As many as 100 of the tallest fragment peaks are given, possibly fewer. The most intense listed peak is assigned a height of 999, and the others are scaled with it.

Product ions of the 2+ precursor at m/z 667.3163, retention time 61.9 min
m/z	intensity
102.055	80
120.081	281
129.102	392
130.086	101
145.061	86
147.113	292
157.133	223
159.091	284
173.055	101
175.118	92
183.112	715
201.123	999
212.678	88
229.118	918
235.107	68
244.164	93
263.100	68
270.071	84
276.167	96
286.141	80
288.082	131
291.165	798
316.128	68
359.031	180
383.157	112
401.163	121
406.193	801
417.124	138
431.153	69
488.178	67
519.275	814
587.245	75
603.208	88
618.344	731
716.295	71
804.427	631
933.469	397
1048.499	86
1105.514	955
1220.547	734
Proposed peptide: LDGDEWVIDGSK (prob. 99%)
Modified residues: none
Bond coverage: 10 of 11
Observed mass: 1332.618 Da
Peak identities: 201.123 (a2); 1105.514 (y10); 229.118 (b2); 519.275 (y5); 406.193 (y4); 291.165 (y3); 1220.547 (y11); 618.344 (y6); 804.427 (y7); 933.469 (y8); 129.102 (y1-H2O); 147.113 (y1); 159.091 (immonium W); 417.124 (int DGDE); 288.082 (int DGD); 401.163 (b4); 383.157 (b4-H2O); 130.086 (y1-NH3); 173.055 (int DG); 1048.499 (y9); 145.061 (int GS); 102.055 (immonium E); 286.141 (b3); 716.295 (b6); 431.153 (int DEW); 316.128 (int EW); 488.178 (int GDEW)

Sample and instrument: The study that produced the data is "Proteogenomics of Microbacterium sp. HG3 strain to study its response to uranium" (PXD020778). Species of origin: Microbacterium sp. Proteins were separated by SDS-PAGE, gel bands were excised and digested with trypsin, and peptides were analysed by nanoLC-MS/MS with a 180-min gradient on a Q Exactive HF. The sample: strain: HG3. Protein cleavage by trypsin. The mass spectrometer used for acquisition was Q Exactive HF.